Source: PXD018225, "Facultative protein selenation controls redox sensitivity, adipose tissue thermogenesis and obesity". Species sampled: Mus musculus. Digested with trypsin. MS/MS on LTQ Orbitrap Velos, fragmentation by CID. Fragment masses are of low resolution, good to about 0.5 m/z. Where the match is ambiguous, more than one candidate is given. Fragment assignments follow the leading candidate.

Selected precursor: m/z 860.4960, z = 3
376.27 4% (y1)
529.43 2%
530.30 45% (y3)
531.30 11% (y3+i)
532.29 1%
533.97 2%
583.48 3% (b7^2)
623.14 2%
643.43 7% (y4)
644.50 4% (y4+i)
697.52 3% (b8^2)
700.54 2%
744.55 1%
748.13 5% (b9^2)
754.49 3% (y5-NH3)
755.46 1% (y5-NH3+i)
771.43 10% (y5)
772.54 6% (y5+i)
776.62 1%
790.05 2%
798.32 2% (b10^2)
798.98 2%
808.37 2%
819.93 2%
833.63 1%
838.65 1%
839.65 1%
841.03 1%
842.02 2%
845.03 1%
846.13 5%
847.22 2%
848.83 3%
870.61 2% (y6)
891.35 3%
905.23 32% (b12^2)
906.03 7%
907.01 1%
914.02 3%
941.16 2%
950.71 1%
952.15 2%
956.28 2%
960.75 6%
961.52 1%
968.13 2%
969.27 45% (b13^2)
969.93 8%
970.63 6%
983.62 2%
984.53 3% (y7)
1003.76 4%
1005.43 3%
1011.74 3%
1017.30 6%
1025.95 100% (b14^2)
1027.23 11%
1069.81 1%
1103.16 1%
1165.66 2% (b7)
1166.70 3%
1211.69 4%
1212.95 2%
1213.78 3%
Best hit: [TMT6plex]-K[TMT6plex]FFAGGVC[Nethylmaleimide]TTNVQIPGK[TMT6plex], probability 99%
PTMs: a TMT 6/10/11-plex tag on the N-terminus, a TMT 6/10/11-plex tag on K1, N-ethylmaleimide on C8 and a TMT 6/10/11-plex tag on K17; Monoisotopic mass: 2578.4550 Da; Mass error: +4.3 ppm; Share of listed intensity explained: 70%; Cleavages seen: 9 of 16; Protein match: Retinol dehydrogenase 12 (Rdh12, Q8BYK4); Location: 24-40; Organism: Mus musculus